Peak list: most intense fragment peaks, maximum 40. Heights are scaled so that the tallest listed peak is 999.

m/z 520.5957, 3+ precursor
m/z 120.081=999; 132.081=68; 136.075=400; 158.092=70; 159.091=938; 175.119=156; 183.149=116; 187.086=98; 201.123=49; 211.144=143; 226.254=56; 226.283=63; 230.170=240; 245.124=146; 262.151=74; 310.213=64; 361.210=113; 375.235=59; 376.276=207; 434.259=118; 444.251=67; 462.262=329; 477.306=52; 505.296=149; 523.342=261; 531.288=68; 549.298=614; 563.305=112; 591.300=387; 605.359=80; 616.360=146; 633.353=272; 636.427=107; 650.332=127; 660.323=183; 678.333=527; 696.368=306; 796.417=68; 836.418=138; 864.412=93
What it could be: {"[+229.1629]-MTESWFSSLSR": "near certain"}
PTMs: a TMT 6/10/11-plex tag on the N-terminus
Monoisotopic mass: 1558.7653 Da
Explained intensity: 70%
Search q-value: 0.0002
Protein's organism: Homo sapiens
Precursor neutral mass: 1558.765 Da
Identified fragments: 120.08 Imm-F | 158.09 y1-17 | 159.09 Imm-W | 175.12 y1 | 201.12 int SL | 230.17 cleaved tag | 245.12 y2-17 | 262.15 y2 | 361.21 b1 | 375.24 y3 | 434.26 a2 | 444.25 b2-18 | 462.26 b2 | 531.29 y5-18 | 549.30 y5 | 563.31 a3 | 591.30 b3 | 660.32 b4-18 | 678.33 b4 | 696.37 y6 | 836.42 a5 | 864.41 b5

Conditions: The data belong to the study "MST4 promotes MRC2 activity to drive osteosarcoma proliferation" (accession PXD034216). Organism: Homo sapiens. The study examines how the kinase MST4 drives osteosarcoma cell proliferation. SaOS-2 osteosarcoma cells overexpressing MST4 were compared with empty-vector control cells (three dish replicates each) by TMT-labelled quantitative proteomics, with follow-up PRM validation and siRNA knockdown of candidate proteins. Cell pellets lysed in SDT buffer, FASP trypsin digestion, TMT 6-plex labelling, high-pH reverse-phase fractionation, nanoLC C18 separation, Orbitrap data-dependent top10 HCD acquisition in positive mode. Proteolysis was carried out with trypsin. Acquisition: HCD on Orbitrap Fusion.